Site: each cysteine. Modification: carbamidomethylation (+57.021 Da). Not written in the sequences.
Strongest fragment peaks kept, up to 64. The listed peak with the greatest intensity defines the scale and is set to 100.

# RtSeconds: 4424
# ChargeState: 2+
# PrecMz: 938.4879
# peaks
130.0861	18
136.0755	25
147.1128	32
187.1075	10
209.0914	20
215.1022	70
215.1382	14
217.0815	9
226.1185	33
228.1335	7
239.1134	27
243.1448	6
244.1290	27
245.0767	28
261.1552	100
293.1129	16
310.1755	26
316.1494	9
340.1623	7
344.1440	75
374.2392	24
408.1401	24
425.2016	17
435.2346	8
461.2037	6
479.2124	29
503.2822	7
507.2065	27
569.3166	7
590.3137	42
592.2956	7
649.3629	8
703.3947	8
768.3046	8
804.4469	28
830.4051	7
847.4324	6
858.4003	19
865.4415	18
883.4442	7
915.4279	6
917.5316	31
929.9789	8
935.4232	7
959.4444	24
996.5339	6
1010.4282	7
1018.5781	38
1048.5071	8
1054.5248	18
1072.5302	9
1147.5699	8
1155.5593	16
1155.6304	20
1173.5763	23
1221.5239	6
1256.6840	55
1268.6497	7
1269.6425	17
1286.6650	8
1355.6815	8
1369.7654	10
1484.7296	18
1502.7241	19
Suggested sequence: VDEYITHTLTLSEINK
How sure: 99%
Formula: C83H134N20O29 | Theoretical neutral mass: 1874.9626 Da | Error: -0.7 ppm | Intensity explained: 83% | Cleavages seen: 14 of 15 | From protein: S-(hydroxymethyl)glutathione dehydrogenase (KK1_009988, A0A151TUM6) | Location: 345-360 | Observed mass: 1874.961 Da | Order not fixed by the main ion series: V1-D2
Identified fragments:
130.0861  y1-NH3+
136.0755  Imm-Y
147.1128  y1+
187.1075  a2+
215.1022  b2+
215.1382  internal-IT
217.0815  internal-SE
228.1335  internal-IN
239.1134  internal-TH
243.1448  y2-H2O+
244.1290  y2-NH3+
245.0767  internal-DE
261.1552  y2+
293.1129  internal-EY
316.1494  a3+
340.1623  internal-THT
344.1440  b3+
374.2392  y3+
408.1401  internal-DEY
479.2124  a4+
503.2822  y4+
507.2065  b4+
569.3166  y10-H2O++
590.3137  y5+
703.3947  y6+
804.4469  y7+
830.4051  a7+
858.4003  b7+
865.4415  b15++
917.5316  y8+
929.9789  parent-NH3++
959.4444  b8+
1018.5781  y9+
1054.5248  b9-H2O+
1072.5302  b9+
1155.5593  b10-H2O+
1155.6304  y10+
1173.5763  b10+
1256.6840  y11+
1268.6497  b11-H2O+
1286.6650  b11+
1355.6815  b12-H2O+
1369.7654  y12+
1484.7296  b13-H2O+
1502.7241  b13+

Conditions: Derived from Cajanus cajan. Proteins were proteolysed with trypsin. Analysis was carried out on Q Exactive HF.